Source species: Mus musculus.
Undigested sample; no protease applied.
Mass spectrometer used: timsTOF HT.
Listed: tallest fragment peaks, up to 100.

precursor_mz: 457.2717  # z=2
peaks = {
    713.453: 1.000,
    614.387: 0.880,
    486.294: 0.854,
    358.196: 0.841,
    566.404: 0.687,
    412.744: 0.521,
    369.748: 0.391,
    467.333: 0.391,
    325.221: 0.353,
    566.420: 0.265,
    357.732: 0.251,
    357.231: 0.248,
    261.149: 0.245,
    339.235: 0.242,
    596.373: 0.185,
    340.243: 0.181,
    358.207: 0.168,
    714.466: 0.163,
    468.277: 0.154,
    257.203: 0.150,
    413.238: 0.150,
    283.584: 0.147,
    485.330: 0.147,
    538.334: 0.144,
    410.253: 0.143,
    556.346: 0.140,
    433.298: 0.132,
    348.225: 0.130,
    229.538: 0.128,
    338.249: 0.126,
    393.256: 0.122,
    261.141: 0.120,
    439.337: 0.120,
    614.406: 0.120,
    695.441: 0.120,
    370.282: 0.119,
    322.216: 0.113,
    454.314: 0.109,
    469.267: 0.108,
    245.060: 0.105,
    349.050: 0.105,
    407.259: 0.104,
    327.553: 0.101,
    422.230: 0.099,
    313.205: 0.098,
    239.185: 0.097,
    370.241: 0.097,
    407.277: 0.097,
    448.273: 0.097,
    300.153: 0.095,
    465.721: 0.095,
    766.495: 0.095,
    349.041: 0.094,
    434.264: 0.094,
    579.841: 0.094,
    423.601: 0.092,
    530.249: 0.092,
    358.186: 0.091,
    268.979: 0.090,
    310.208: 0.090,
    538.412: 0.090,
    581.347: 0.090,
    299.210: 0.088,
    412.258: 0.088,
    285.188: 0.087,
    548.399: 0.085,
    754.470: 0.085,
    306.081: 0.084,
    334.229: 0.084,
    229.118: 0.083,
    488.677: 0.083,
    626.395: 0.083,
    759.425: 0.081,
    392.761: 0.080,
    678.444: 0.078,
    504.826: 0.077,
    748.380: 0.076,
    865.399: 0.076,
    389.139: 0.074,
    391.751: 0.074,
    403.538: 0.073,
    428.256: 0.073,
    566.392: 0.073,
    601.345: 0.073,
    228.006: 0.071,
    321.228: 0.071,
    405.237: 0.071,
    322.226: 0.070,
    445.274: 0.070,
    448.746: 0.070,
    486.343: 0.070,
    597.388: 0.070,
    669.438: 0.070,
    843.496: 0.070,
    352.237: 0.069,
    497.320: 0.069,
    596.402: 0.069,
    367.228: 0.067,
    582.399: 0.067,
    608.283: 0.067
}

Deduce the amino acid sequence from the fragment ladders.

Since the precursor at m/z 457.2717 has charge 2+, its neutral mass is 912.529 Da.

The y series goes from the C-terminus, and its starting value is water plus a proton (19.018):
y2 261.141: +242.123 = maybe E + L/I, or K + N; order not shown
y3 358.196: +97.055 = P
y4 486.294: +128.098 = K
y5 614.387: +128.093 = K
y6 713.453: +99.066 = V
Gap between the last y ion and the whole peptide (MH+): 200.08 = maybe A + E; order not shown

With a proton (1.007) as the starting point, the b ladder from the N-terminus reads:
b 300.153: +299.146 = maybe L/I + W; order not shown
b 428.256: +128.103 = K
b 556.346: +128.090 = K
b 766.495: +210.149 = maybe L/I + P; order not shown
Mass difference, last b ion to MH+ minus H2O: 129.03 = E

From b 766.495, y 261.141 and the neutral mass: 113.09 = L/I

Result: (200.08 Da)VKKPLE, incomplete where a mass is shown. L is written for L/I.

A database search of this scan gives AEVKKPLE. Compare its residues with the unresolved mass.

AE weighs 200.080, for the gap of 200.08.
Calculated mass 912.528 Da; observed 912.529 Da.

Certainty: 0.99
Explained peaks:
261.141	y2
358.196	y3
486.294	y4
614.387	y5
713.453	y6
357.231	y6^2
300.153	b3
428.256	b4
556.346	b5
766.495	b7
468.277	y4-H2O
469.267	y4-NH3
596.373	y5-H2O
695.441	y6-H2O
348.225	y6-H2O^2
412.744	y7-H2O^2
413.238	y7-NH3^2
538.334	b5-H2O
448.273	prec-H2O^2
467.333	int KKPL